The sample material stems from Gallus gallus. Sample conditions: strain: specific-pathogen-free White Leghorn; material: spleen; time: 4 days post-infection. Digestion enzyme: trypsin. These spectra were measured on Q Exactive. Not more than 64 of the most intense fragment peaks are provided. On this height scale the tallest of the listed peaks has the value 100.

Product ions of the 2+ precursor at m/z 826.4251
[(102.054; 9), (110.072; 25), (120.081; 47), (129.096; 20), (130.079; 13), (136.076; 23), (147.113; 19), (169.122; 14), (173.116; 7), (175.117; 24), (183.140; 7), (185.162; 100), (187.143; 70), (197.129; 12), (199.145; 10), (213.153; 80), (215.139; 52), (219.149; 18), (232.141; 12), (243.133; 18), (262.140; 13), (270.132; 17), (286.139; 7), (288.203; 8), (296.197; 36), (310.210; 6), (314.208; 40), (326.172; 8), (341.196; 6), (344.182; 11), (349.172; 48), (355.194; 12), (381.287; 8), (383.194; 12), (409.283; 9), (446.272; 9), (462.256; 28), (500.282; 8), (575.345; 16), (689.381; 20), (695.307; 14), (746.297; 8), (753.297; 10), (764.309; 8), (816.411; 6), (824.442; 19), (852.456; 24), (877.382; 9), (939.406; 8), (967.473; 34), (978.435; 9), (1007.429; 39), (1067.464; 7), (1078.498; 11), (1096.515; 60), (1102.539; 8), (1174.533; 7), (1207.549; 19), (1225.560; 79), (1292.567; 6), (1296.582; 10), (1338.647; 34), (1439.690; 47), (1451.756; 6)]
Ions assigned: E immonium (102.05), Y immonium (136.08), y1 (147.11), internal LT-CO (187.14), internal LT-H2O (197.13), internal LT (215.14), internal LE (243.13), y2 (262.14), b3-H2O (296.20), b3 (314.21), internal TLE-H2O (326.17), internal TLE (344.18), y3 (349.17), b4-H2O (409.28), y4 (462.26), y5 (575.35), y6 (689.38), y8 (967.47), y9-H2O (1078.50), y9 (1096.52), y10-H2O (1207.55), y10 (1225.56), y11 (1338.65), y12 (1439.69)
Candidate peptides:
#1 VLTLEEDYNLLSDK [confident]
Formula: C73H118N16O27; Calculated mass: 1650.8352 Da; Precursor mass error: +0.3 ppm; Bonds covered: 11 of 13; Observed mass: 1650.836 Da